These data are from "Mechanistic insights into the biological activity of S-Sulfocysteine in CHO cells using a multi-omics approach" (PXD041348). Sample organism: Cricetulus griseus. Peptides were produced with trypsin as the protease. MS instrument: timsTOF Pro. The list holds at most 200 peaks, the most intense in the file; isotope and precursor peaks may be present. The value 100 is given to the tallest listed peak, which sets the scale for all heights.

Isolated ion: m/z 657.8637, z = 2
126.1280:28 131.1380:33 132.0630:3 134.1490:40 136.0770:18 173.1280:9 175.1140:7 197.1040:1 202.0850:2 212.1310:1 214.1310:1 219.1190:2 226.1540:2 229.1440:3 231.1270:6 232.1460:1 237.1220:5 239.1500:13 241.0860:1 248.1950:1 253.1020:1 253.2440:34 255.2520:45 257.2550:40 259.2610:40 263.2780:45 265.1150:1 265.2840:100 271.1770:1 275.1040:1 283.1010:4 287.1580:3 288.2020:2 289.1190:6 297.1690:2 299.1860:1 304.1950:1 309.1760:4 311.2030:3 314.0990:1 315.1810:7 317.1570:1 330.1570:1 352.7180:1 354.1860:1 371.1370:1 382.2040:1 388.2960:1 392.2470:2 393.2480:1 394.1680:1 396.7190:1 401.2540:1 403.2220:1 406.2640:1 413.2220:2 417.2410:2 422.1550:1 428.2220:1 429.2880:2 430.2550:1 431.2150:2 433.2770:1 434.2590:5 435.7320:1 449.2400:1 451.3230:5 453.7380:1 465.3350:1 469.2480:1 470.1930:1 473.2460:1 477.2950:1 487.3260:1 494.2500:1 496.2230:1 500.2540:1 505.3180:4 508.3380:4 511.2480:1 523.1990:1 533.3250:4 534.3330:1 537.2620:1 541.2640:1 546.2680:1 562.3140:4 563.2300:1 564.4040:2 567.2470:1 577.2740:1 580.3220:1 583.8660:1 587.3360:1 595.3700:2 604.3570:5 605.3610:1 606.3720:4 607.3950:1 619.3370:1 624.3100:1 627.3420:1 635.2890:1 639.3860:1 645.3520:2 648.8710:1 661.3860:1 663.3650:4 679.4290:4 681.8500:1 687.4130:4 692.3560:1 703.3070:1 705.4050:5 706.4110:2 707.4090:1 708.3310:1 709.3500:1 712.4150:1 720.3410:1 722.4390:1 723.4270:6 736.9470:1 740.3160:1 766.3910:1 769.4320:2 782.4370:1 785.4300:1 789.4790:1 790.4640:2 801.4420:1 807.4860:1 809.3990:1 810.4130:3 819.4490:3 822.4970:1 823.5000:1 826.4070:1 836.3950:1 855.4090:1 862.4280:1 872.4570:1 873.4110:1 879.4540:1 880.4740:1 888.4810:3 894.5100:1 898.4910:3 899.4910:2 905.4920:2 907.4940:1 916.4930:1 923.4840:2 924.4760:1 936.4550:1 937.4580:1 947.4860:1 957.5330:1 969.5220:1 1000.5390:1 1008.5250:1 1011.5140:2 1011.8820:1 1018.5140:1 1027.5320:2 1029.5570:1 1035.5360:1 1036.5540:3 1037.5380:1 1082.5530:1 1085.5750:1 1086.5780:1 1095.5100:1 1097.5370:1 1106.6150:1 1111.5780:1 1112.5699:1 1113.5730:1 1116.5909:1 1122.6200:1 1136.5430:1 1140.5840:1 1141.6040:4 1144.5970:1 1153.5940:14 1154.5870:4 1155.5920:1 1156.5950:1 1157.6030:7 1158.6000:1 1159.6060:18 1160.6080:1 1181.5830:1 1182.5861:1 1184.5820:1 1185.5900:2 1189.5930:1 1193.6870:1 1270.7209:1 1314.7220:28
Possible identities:
1. (tmtpro)-SITYEELR (0.90)
Elemental formula: C52[13C]7H96N12[15N]2O19; Bond coverage: 6 of 7; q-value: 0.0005; Source protein: OCIA domain-containing protein 1 (Ociad1, G3IEB4); Protein positions: 198-205; Protein's organism: Cricetulus griseus; Observed mass: 1313.713 Da
Identified fragments: [(126.1280, "reporter"), (131.1380, "reporter"), (134.1490, "reporter"), (136.0770, "imm. Y"), (271.1770, "y2-NH3"), (288.2020, "y2"), (392.2470, "b1"), (393.2480, "b1 M+1"), (417.2410, "y3"), (453.7380, "y7-NH3²⁺"), (487.3260, "b2-H2O"), (606.3720, "b3"), (648.8710, "precursor-H2O²⁺"), (709.3500, "y5"), (769.4320, "b4"), (810.4130, "y6"), (880.4740, "b5-H2O"), (898.4910, "b5"), (899.4910, "b5 M+1"), (923.4840, "y7"), (1027.5320, "b6"), (1122.6200, "b7-H2O"), (1314.7220, "precursor")]
Likely also present: (tmtpro)-EVATNSELVQSGK(tmtpro)/3 at m/z 657.37, with y1 451.3230, y2 508.3380, b2 533.3250, y3 595.3700, b4 705.4050, y4 723.4270, b5 819.4490, y5 822.4970